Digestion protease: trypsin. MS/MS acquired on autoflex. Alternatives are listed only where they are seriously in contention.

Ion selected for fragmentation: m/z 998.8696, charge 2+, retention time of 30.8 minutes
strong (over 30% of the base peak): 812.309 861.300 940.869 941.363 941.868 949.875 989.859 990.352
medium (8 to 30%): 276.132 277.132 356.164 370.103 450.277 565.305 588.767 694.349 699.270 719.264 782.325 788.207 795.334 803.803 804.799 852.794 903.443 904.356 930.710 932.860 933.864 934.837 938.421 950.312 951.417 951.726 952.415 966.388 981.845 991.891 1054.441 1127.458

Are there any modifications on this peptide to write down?
Yes, modified as follows: carbamidomethylation on C5 and phosphorylation on S7.

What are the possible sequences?
QFPEC[Carbamidomethyl]DS[Phospho]DEDEDFKR, probability 99%

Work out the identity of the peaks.
b(2) 276.132 | b(3)-NH3 356.164 | y(3) 450.277 | y(4) 565.305 | y(5) 694.349 | y(11)-H3PO4(2+) 699.270 | y(13)-H3PO4(2+) 812.309 | y(13)-NH3(2+) 852.794 | y(13)(2+) 861.300 | y(14)(2+) 934.837 | y(7) 938.421 | parent-H3PO4(2+) 949.875 | parent-H2O(2+) 989.859 | parent-NH3(2+) 990.352

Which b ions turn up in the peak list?
b2.